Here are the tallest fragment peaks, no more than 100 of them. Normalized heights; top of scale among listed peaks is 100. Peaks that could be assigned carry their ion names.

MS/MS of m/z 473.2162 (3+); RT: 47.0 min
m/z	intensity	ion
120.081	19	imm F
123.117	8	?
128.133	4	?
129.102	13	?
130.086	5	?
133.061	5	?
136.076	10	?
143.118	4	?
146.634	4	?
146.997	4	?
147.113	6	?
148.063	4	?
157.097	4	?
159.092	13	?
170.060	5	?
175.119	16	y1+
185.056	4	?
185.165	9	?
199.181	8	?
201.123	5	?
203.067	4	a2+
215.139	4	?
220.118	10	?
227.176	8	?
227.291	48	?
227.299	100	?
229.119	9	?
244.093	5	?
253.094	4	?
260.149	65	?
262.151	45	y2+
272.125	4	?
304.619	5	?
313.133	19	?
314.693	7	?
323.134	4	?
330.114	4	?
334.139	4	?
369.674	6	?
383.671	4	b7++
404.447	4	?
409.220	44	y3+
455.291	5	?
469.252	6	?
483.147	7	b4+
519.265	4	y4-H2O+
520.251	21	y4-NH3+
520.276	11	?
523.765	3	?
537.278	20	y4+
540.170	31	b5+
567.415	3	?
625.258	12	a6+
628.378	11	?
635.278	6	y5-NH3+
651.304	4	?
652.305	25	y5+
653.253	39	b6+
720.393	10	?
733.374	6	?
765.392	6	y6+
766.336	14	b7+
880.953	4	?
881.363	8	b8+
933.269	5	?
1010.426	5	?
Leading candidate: DDDHGILDQFSR (prob. 0.99)
Mods: none; Precursor mass error: -0.1 ppm; Cleavages seen: 8 of 11; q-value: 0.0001; Taxon: Homo sapiens; Observed mass: 1416.627 Da

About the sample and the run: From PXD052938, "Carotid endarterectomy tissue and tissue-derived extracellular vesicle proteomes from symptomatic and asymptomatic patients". The sample analysed here came from Homo sapiens. Digestion of the proteins employed trypsin. Mass spectrometer: Orbitrap Exploris 480. Fragmentation method: HCD.